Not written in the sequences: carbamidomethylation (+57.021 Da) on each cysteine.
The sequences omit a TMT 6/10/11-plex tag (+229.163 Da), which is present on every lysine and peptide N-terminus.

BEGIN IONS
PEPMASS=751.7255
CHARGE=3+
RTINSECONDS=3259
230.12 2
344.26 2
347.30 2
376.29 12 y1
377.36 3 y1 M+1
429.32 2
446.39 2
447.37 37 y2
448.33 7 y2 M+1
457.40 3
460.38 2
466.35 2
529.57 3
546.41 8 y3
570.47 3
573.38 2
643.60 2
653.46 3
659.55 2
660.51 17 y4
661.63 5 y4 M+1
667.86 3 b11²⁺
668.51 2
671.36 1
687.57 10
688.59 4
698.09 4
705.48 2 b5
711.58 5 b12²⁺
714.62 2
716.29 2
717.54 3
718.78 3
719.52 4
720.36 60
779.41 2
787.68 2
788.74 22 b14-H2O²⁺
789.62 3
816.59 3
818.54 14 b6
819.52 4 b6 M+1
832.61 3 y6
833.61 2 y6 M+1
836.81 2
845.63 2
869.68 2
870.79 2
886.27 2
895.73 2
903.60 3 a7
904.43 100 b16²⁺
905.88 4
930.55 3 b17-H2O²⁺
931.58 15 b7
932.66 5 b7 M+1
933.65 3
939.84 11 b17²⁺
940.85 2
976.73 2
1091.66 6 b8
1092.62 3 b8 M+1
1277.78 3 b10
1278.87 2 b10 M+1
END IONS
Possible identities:
- GTMDAILCGEGSTANVAK: 99%
Mods: only the fixed ones; Formula: C88[13C]8H163N23[15N]2O32S2; Theoretical neutral mass: 2252.1546 Da; Mass error: +0.0 ppm; Explained intensity: 65%; Cleavages seen: 11 of 17; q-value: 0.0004; Precursor neutral mass: 2252.155 Da; Order not fixed by the main ion series: G1-A5, G9-E10, T13-A14

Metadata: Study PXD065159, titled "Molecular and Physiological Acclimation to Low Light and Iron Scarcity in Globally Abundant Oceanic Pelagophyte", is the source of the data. The sample analysed here came from Pelagomonas calceolata. Digestion of the proteins employed trypsin. MS/MS on LTQ Orbitrap Velos, fragmentation by CID. Fragment masses are of low resolution, good to about 0.5 m/z.